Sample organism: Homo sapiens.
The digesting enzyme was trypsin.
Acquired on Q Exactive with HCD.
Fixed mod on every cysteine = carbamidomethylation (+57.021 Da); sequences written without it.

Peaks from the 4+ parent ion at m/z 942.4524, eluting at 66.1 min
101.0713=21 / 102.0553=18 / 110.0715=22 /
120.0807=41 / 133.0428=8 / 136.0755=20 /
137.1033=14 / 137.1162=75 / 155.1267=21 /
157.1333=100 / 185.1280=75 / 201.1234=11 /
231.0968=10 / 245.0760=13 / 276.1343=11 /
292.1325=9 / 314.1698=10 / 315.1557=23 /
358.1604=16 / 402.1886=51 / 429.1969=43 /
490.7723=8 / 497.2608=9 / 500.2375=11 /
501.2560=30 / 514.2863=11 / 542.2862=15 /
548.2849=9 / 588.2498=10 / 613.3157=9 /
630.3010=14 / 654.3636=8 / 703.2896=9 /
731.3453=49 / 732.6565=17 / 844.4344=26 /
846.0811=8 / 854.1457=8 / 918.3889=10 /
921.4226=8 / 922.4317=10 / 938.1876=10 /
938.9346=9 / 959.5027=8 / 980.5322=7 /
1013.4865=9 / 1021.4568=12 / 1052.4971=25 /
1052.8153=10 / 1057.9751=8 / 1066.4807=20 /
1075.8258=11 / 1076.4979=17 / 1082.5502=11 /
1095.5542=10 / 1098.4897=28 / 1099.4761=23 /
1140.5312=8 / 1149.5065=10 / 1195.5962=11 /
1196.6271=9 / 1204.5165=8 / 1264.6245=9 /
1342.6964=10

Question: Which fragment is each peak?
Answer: y1 +K(+8) = 155.1267 | y2 +C = 315.1557 | y3 +S = 402.1886 | y4 +V = 501.2560 | y5 +E = 630.3010 | y6 +T = 731.3453 | y7 +I = 844.4344 | y8 +K(+8) = 980.5322 | y8++ = 490.7723 | y9 +D = 1095.5542 | y9++ = 548.2849 | y17++ = 1021.4568 | y19++ +PG = 1098.4897 | y19+++ = 732.6565 | y28+++ = 1075.8258 | b2 +AL = 185.1280 | b3 +E = 314.1698 | b4 +D = 429.1969 | b5 +L = 542.2862 | b6 +A = 613.3157 | b10 = 1082.5502 | b12 +LF = 1342.6964 | y1-H2O = 137.1162 | y21-NH3++ = 1204.5165 | a2 = 157.1333 | a5 = 514.2863 | prec-NH3++++ = 938.1876 | int. TE = 231.0968 | int. ED = 245.0760 | int. FQ = 276.1343 | int. LED = 358.1604 | Q immonium = 101.0713 | E immonium = 102.0553 | H immonium = 110.0715 | F immonium = 120.0807 | C(cam) immonium = 133.0428

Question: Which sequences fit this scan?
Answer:
1. ALEDLAGFK(+8)ELFQTPGHTEESM(ox)TDDK(+8)ITEVSCK(+8) (prob. 0.85)
2. ALEDLAGFK(+8)ELFQTP(ox)GHTEESMTDDK(+8)ITEVSCK(+8) (prob. 0.10)
The peaks do not settle the modification site.